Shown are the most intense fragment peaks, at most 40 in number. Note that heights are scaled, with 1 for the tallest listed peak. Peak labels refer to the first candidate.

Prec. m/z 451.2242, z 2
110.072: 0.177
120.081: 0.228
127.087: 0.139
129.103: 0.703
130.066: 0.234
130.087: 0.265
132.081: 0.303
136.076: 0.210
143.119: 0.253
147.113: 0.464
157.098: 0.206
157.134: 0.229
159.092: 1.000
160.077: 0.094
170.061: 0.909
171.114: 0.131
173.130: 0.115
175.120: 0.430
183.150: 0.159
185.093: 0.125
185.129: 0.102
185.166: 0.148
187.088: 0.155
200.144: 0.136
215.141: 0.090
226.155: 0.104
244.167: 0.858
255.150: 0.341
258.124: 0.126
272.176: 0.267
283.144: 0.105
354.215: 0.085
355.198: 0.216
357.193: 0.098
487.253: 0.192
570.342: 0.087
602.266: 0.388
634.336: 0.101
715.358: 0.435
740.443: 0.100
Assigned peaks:
159.092	imm W
244.167	y2
129.103	y1-H2O
147.113	y1
272.176	a2
130.087	y1-NH3
355.198	y3-NH3
487.253	y4
226.155	y2-H2O
354.215	y3-H2O
Rank 1: WLDDQPK
Chance of being right: 0.99
Molecular formula: C41H60N10O13
Error: -0.3 ppm
Backbone bonds with an ion: 3 of 6

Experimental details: Protein cleavage by trypsin. For these spectra the fragmentation method was HCD.